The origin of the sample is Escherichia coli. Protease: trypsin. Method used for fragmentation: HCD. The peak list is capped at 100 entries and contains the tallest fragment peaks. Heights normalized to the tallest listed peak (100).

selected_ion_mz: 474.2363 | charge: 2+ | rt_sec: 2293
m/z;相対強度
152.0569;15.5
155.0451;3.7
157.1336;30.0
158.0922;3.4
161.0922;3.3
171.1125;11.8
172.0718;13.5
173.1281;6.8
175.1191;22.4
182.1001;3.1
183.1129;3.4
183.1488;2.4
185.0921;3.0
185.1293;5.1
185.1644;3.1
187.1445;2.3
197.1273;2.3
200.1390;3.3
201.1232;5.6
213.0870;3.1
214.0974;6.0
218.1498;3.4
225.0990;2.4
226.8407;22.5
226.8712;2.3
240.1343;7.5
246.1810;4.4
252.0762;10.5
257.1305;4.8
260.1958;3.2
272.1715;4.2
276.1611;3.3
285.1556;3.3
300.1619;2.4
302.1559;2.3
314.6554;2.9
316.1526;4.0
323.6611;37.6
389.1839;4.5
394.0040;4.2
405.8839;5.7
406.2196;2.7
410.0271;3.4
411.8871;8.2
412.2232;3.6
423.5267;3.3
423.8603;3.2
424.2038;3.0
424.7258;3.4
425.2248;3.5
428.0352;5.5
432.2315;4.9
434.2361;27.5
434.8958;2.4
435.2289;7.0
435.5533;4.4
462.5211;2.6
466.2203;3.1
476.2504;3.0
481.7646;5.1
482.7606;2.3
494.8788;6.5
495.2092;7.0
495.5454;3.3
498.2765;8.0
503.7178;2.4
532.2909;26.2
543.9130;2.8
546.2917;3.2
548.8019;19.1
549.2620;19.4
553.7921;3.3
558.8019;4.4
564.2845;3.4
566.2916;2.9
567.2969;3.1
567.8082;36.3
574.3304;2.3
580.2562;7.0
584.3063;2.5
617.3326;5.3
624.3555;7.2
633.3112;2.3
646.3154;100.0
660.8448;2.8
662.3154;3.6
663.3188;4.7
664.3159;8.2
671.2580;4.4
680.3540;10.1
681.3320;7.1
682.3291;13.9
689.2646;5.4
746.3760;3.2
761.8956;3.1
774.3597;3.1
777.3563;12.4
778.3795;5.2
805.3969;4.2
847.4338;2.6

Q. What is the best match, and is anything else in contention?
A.
#1 GLMPDGTTR (0.99)

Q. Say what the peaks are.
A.
y1	175.1191
y4	434.2361
y5	549.2620
y6	646.3154
y6++	323.6611
y7	777.3563
y7++	389.1839
b2	171.1125
b3	302.1559
y1-NH3	158.0922
y6-H2O++	314.6554

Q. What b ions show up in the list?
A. b2 and b3.

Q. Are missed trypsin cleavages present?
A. None were missed.

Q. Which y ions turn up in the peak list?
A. y1, y4, y5, y6 and y7.